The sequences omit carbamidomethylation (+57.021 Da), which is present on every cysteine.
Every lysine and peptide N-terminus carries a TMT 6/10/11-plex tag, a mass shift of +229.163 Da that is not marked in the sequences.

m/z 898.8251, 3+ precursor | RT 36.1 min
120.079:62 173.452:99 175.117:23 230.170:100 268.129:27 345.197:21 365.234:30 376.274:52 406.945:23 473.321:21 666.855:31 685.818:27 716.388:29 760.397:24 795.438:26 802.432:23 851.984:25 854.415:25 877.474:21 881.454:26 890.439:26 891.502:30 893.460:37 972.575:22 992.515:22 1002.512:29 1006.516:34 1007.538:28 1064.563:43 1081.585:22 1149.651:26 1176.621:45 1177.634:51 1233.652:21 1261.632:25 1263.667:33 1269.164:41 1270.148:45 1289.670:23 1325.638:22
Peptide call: DSGKTEQQVSALVAQIFQMR
Reliability: 90%
PTMs: only the fixed ones; Monoisotopic mass: 2693.4576 Da; Order not fixed by the main ion series: S2-Q8, A14-M19
Interpreted peaks: whole tag 230.17; Imm-F 120.08; y10 M+1 1177.63; y10 1176.62; y7 893.46; y11 1263.67; b8 2+ 666.86; b9 2+ 716.39; b11 2+ 795.44; b12 2+ 851.98; y1 175.12; y8 992.52; b1 345.20

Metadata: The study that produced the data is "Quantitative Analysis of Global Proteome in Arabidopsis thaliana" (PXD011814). The biological material was derived from Arabidopsis thaliana. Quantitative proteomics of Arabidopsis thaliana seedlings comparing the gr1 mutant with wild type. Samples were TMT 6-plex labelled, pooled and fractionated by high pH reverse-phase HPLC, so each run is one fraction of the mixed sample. The sample: material: seedling. Protease for the digest: trypsin. Run on Q Exactive, fragmented with HCD.